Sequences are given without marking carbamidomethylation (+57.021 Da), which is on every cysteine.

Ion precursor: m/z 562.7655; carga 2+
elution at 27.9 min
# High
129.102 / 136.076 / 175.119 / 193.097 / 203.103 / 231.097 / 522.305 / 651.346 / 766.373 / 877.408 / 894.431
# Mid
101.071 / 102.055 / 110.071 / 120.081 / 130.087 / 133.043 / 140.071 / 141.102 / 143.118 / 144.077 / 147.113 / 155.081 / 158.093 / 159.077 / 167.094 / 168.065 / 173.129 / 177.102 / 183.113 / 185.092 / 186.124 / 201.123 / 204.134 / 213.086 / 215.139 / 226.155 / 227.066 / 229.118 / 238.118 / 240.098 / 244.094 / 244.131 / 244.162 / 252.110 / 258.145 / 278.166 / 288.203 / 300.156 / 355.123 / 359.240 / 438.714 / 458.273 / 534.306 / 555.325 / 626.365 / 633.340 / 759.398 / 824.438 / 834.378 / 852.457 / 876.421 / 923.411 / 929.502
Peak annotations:
ion	m/z
y1 +R	175.119
y2 +L	288.203
y3 +A	359.240
y4 +Y	522.305
y5 +E	651.346
y6 +D	766.373
y7 +Q	894.431
b2 +TE	231.097
y1-NH3	158.093
y5-H2O	633.340
y7-H2O	876.421
y7-NH3	877.408
y7-H2O++	438.714
b2-H2O	213.086
a2	203.103
int. QD	244.094
Q immonium	101.071
E immonium	102.055
Y immonium	136.076
Call: TEQDEYALR (confidence 99%)
Modified residues: none
Molecular formula: C47H73N13O19
Monoisotopic mass: 1123.5146 Da
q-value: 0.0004
Precursor neutral mass: 1123.516 Da
Order not shown by the fragments: T1-E2

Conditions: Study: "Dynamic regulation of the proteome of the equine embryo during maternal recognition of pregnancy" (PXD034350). The sample comes from Equus caballus. Conditions of this sample: material: embryo (conceptus). Protein digestion was performed with trypsin. Spectra were acquired by HCD fragmentation; the instrument was Q Exactive HF.